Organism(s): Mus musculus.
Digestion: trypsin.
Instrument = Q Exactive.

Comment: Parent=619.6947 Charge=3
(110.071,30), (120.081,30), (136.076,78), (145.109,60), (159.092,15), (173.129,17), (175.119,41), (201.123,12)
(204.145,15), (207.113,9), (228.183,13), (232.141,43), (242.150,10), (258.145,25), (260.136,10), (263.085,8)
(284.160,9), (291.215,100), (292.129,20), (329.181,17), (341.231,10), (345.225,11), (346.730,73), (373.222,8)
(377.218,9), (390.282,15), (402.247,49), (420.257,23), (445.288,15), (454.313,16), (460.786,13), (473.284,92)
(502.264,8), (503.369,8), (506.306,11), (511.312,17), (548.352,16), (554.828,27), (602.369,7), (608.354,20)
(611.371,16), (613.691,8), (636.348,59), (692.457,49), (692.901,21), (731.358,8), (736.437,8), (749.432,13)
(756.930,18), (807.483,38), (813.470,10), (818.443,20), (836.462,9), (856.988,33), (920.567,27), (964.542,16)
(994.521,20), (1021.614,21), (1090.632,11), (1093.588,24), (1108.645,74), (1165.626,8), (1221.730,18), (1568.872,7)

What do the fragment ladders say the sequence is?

Given a precursor m/z of 619.6947 and a charge of 3+, the neutral mass equals 1856.062 Da.

Stepping through the y ions from the C-terminus, beginning from water plus a proton (19.018):
y1 291.215: +272.197 = K(+144.10)
y2 420.257: +129.042 = E
y3 692.457: +272.200 = K(+144.10)
y4 807.483: +115.026 = D
y5 920.567: +113.084 = L/I
y6 1021.614: +101.047 = T
y7 1108.645: +87.031 = S
y8 1221.730: +113.085 = L/I
Taking the last y ion from MH+ leaves 635.34 = a gap, not read here

Stepping through the b ions from the N-terminus, beginning from a proton (1.007):
b1 232.141: +231.134 = S with the terminal +144.10
b2 345.225: +113.084 = L/I
b3 402.247: +57.022 = G
b4 473.284: +71.037 = A
b5 636.348: +163.064 = Y
b6 749.432: +113.084 = L/I
b7 836.462: +87.030 = S
b 1165.626: +329.164 = a gap, not read here
Subtract the last b ion from the whole peptide (MH+, less water): 673.43 = a gap, not read here

This spectrum was matched to (+144.10)-SLGAYISTLDK(+144.10)EK(+144.10), which has a computed mass of 1856.062 Da. The masses do not tell L from I, so that choice is not read from the ladders.

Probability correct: 99%
Assignments: 291.215 y1; 420.257 y2; 692.457 y3; 346.730 y3^2+; 807.483 y4; 920.567 y5; 460.786 y5^2+; 1021.614 y6; 511.312 y6^2+; 1108.645 y7; 554.828 y7^2+; 1221.730 y8; 611.371 y8^2+; 692.901 y9^2+; 756.930 y11^2+; 813.470 y12^2+; 232.141 b1; 345.225 b2; 402.247 b3; 473.284 b4; 636.348 b5; 749.432 b6; 836.462 b7; 1165.626 b10; 1090.632 y7-18; 602.369 y8-18^2+; 204.145 a1; 445.288 a4; 608.354 a5; 613.691 prec-18^3+; 173.129 int(IS-28); 201.123 int(IS); 242.150 int(LGA); 292.129 int(GAY); 136.076 Y immonium; 145.109 intact tag